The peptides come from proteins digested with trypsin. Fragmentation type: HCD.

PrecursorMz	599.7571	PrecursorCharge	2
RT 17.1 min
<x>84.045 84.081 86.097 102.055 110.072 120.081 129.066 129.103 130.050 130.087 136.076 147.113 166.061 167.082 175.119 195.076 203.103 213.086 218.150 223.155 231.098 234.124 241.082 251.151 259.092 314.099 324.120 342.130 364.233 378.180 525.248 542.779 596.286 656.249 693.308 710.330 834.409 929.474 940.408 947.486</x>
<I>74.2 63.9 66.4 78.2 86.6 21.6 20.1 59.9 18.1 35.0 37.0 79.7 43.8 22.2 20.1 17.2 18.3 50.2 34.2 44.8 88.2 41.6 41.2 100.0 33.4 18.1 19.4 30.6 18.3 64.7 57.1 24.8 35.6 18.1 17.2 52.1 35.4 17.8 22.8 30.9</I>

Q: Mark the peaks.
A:
147.11,y1
218.15,y2
378.18,y3
525.25,y4
596.29,y5
710.33,y6
259.09,b2
129.10,y1-H2O
130.09,y1-NH3
693.31,y6-NH3
241.08,b2-H2O
342.13,b3-H2O
656.25,b6-H2O
102.06,a1
231.10,a2
84.05,imm. E-H2O
84.08,imm. K-NH3
120.08,imm. F

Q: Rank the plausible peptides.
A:
1. EETENAFC(cam)AK	almost certain